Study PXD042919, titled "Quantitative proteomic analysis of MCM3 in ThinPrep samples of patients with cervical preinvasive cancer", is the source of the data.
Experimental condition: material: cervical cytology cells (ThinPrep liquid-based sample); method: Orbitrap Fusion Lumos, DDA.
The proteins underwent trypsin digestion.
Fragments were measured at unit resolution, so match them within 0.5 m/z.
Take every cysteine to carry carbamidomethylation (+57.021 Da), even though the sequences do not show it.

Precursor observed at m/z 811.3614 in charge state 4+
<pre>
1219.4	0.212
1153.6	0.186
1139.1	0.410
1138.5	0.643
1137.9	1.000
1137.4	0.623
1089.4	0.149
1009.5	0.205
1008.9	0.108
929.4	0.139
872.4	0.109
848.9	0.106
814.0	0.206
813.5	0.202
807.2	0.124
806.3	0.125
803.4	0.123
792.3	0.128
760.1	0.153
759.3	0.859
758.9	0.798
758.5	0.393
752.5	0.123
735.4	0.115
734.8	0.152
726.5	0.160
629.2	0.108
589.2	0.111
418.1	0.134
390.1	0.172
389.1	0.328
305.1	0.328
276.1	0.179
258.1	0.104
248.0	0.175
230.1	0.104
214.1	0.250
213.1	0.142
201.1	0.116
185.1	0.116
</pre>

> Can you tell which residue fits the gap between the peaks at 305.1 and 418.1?
Delta = 113.0; match: leucine or isoleucine (L/I) (residue mass 113.1).

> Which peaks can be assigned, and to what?
589.2: y9(2+), 734.8: y11(2+), 792.3: y12(2+), 872.4: y13(2+), 929.4: y14(2+), 1009.5: y15(2+), 1089.4: y16(2+), 726.5: y16(3+), 1137.9: y17(2+), 758.9: y17(3+), 1219.4: y18(2+), 248.0: b2, 305.1: b3, 418.1: b4, 806.3: b7, 230.1: b2-H2O

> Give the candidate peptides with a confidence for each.
#1 SCGLCDLYPCCLCDYKLYCLRPSLR (99%)

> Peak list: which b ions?
b2, b3, b4 and b7.

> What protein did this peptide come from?
Outer dense fiber protein 1 (ODF1, Q14990), residues 64 to 88.

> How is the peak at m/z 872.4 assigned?
At m/z 872.4: y13(2+), corresponding to the last 13 residues (CDYKLYCLRPSLR), charge 2+.